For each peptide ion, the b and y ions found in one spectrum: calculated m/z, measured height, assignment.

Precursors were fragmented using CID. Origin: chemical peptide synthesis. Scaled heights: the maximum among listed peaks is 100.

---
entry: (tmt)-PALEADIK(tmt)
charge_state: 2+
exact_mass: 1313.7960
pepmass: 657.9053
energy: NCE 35
mz: [376.276,398.260,489.360,511.344,604.387,640.387,675.424,711.424,804.466,826.451,917.551,939.535,988.588]
abundance: [19.0,21.0,100.0,21.0,9.0,21.0,23.0,10.0,23.0,91.0,15.0,11.0,6.0]
label: ["y1","b2","y2","b3","y3","b4","y4","b5","y5","b6","y6","b7","y7"]

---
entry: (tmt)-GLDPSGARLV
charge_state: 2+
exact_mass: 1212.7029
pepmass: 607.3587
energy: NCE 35
mz: [287.192,400.276,492.277,515.330,548.819,699.415,814.442,827.446]
abundance: [1.0,3.0,6.0,98.0,3.0,100.0,1.0,1.0]
label: ["b1","b2","b8++","y5","b9++","y7","y8","b7"]

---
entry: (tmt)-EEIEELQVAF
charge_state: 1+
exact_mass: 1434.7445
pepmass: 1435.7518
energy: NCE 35
mz: [488.255,601.339,730.382,859.425,972.509,1100.567,1199.636,1270.673]
abundance: [8.0,8.0,19.0,46.0,54.0,98.0,100.0,84.0]
label: ["b2","b3","b4","b5","b6","b7","b8","b9"]

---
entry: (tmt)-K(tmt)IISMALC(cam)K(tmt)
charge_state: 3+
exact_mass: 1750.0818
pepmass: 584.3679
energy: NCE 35
mz: [188.642,268.657,294.218,325.199,350.760,360.717,376.276,407.302,450.818,469.754,516.338,536.306,551.857,587.428,608.399,649.390,688.414,700.512,720.428,813.596,851.468,900.628,938.500,1031.669,1051.584,1102.706,1164.668,1215.790]
abundance: [2.0,4.0,23.0,3.0,46.0,1.0,40.0,68.0,76.0,1.0,65.0,85.0,98.0,4.0,100.0,54.0,20.0,6.0,41.0,7.0,14.0,6.0,36.0,4.0,7.0,7.0,4.0,5.0]
label: ["y1++","y2++","b1++","y3++","b2++","y4++","y1","b3++","b4++","y6++","b5++","y2","b6++","b1","b7++","y3","b8++","b2","y4","b3","y5","b4","y6","b5","y7","b6","y8","b7"]

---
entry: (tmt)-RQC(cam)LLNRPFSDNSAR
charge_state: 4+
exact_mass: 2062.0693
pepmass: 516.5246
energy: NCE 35
mz: [175.119,193.639,246.156,257.669,333.188,337.684,386.271,390.896,394.226,447.231,450.768,463.913,472.269,501.280,507.789,525.260,539.622,562.258,577.637,582.281,585.840,606.647,630.326,638.823,649.290,695.365,775.381,796.358,839.410,865.952,893.411,900.529,909.468]
abundance: [6.0,2.0,1.0,2.0,3.0,3.0,4.0,20.0,5.0,39.0,9.0,1.0,2.0,12.0,23.0,3.0,100.0,7.0,29.0,16.0,4.0,29.0,16.0,30.0,14.0,11.0,4.0,2.0,1.0,3.0,9.0,2.0,4.0]
label: ["y1","b1++","y2","b2++","y3","b3++","b1","b7+++","b4++","y4","b5++","y12+++","b9+++","b10+++","b6++","y9++","b11+++","y5","b12+++","y10++","b7++","b13+++","b14+++","y11++","y6","y12++","y13++","y7","y14++","b12++","y8","b5","b13++"]

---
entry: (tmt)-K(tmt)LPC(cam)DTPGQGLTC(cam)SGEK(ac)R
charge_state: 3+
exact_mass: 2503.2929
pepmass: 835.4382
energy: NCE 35
mz: [294.218,345.224,350.760,474.267,479.301,531.289,536.815,587.428,589.285,618.321,635.865,664.376,666.322,700.512,716.846,728.405,756.916,778.351,797.565,813.458,854.375,863.982,879.399,902.901,943.997,959.443,987.513,992.483,1049.504,1072.623,1080.545,1165.598,1173.670,1177.563,1234.584,1327.744,1331.637,1432.685,1512.824,1804.795]
abundance: [3.0,10.0,6.0,2.0,3.0,3.0,100.0,31.0,1.0,10.0,5.0,7.0,20.0,10.0,3.0,18.0,12.0,9.0,3.0,31.0,2.0,4.0,17.0,2.0,3.0,1.0,3.0,5.0,19.0,13.0,10.0,8.0,23.0,3.0,7.0,1.0,16.0,23.0,3.0,2.0]
label: ["b1++","y2","b2++","y3","b4++","y4","b5++","b1","y10++","y5","b7++","b8++","y12++","b2","y13++","b9++","b10++","y6","b3","b11++","y15++","b12++","y7","y16++","b13++","y17++","b14++","y8","y9","b5","b16++","b17++","b6","y10","y11","b8","y12","y13","b10","y16"]

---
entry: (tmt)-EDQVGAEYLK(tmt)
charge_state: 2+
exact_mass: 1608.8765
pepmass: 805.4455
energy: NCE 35
mz: [359.213,376.276,474.240,489.360,602.298,652.423,701.367,758.388,781.466,829.425,852.503,909.524,958.468,1008.593,1121.531,1136.651,1234.615,1251.678]
abundance: [18.0,34.0,100.0,23.0,48.0,46.0,42.0,20.0,20.0,16.0,13.0,65.0,34.0,21.0,22.0,43.0,21.0,15.0]
label: ["b1","y1","b2","y2","b3","y3","b4","b5","y4","b6","y5","y6","b7","y7","b8","y8","b9","y9"]

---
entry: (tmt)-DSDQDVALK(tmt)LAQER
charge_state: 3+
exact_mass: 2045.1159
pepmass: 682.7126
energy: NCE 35
mz: [304.162,345.197,432.229,487.303,503.257,543.845,547.256,579.364,616.341,628.898,675.315,686.411,715.898,750.441,772.440,790.342,807.959,851.470,871.988,889.410,936.509,960.447,973.599,1073.531,1086.683,1157.720,1256.789]
abundance: [1.4,12.5,8.3,5.6,8.3,6.9,55.6,6.9,9.7,100.0,1.4,1.4,26.4,41.7,20.8,88.9,33.3,33.3,22.2,6.9,66.7,11.1,5.6,4.2,4.2,4.2,1.4]
label: ["y2","b1","b2","y6++","y4","y7++","b3","y8++","y5","y9++","b4","y10++","b9++","y11++","b10++","b5","b11++","y13++","b12++","b6","b13++","b7","y6","b8","y7","y8","y9"]

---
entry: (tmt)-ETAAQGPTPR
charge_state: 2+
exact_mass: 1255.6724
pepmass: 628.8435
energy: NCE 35
mz: [272.172,359.213,373.219,460.260,470.272,527.294,531.298,602.335,655.352,726.389,730.393,787.415,797.426,884.468,898.474,985.515,1082.568]
abundance: [14.0,51.0,1.0,26.0,12.0,39.0,35.0,52.0,15.0,32.0,78.0,64.0,49.0,5.0,100.0,72.0,11.0]
label: ["y2","b1","y3","b2","y4","y5","b3","b4","y6","y7","b5","b6","y8","b7","y9","b8","b9"]

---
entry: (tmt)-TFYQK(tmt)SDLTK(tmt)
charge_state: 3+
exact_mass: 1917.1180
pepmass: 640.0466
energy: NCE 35
mz: [331.218,376.276,477.323,478.286,563.837,575.366,590.407,607.353,664.866,705.434,720.927,721.408,769.408,771.932,792.466,794.461,1126.666,1328.725]
abundance: [7.4,30.9,13.2,13.2,14.7,11.8,67.6,55.9,100.0,5.9,17.7,25.0,4.4,13.2,17.7,27.9,2.9,2.9]
label: ["b1","y1","y2","b2","b5++","y6++","y3","b6++","b7++","y4","y8++","b8++","b4","b9++","y5","y9++","b5","b7"]

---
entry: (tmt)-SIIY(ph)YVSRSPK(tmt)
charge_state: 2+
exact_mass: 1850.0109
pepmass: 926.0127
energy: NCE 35
mz: [317.202,376.276,402.250,430.286,473.328,533.316,543.370,560.361,646.336,654.831,689.852,711.373,716.462,738.378,767.915,786.400,803.494,902.562,949.463,1048.532,1065.625,1135.564,1291.665,1308.655,1378.697,1421.739,1475.750,1534.823]
abundance: [19.0,50.0,11.0,31.0,100.0,4.0,35.0,61.0,8.0,2.0,8.0,5.0,27.0,9.0,25.0,36.0,47.0,38.0,19.0,36.0,33.0,8.0,65.0,23.0,27.0,24.0,15.0,9.0]
label: ["b1","y1","y5++","b2","y2","y7++","b3","y3","b8++","y8++","b9++","y9++","y4","b10++","y10++","b4","y5","y6","b5","b6","y7","b7","b8","y8","b9","y9","b10","y10"]

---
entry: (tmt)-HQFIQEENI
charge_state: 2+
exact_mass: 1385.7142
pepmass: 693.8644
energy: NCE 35
mz: [246.145,367.229,375.187,442.253,495.288,504.230,506.774,571.296,628.317,632.289,642.356,745.373,755.440,883.499,892.441,1012.541,1020.500,1141.584]
abundance: [2.0,2.0,1.0,3.0,3.0,1.0,11.0,28.0,100.0,6.0,5.0,1.0,16.0,12.0,1.0,7.0,1.0,7.0]
label: ["y2","b1","y3","b5++","b2","y4","b6++","b7++","b8++","y5","b3","y6","b4","b5","y7","b6","y8","b7"]

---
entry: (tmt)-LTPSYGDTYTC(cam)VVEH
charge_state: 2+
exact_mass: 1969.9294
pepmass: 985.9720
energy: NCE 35
mz: [285.119,343.254,384.188,444.302,454.203,483.256,541.355,590.751,628.387,643.287,672.282,715.798,744.334,764.325,791.450,814.849,848.472,907.398,963.498,1008.445,1064.546,1123.472,1180.494,1227.609,1328.657,1343.557,1430.589,1488.688,1527.642,1587.756,1628.690,1686.825,1815.867]
abundance: [3.0,12.0,6.0,33.0,4.0,8.0,3.0,4.0,21.0,14.0,2.0,3.0,18.0,8.0,29.0,12.0,10.0,13.0,100.0,23.0,29.0,2.0,12.0,34.0,22.0,4.0,1.0,16.0,27.0,45.0,7.0,73.0,67.0]
label: ["y2","b1","y3","b2","y7++","y4","b3","y10++","b4","y5","y11++","y12++","y6","y13++","b5","y14++","b6","y7","b7","y8","b8","y9","y10","b9","b10","y11","y12","b11","y13","b12","y14","b13","b14"]

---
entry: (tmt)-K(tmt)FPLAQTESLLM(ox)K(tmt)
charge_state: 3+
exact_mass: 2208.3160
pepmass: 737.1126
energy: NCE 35
mz: [367.752,376.276,472.820,508.339,523.311,572.368,587.428,622.892,636.395,687.413,749.479,787.471,836.511,844.013,917.531,965.554,1015.670,1066.602,1143.729]
abundance: [5.6,33.3,22.2,27.8,38.9,83.3,11.1,44.4,44.4,100.0,5.6,83.3,22.2,94.4,22.2,11.1,11.1,11.1,5.6]
label: ["b2++","y1","b4++","b5++","y2","b6++","b1","b7++","y3","b8++","y4","b10++","y5","b11++","b12++","y6","b5","y7","b6"]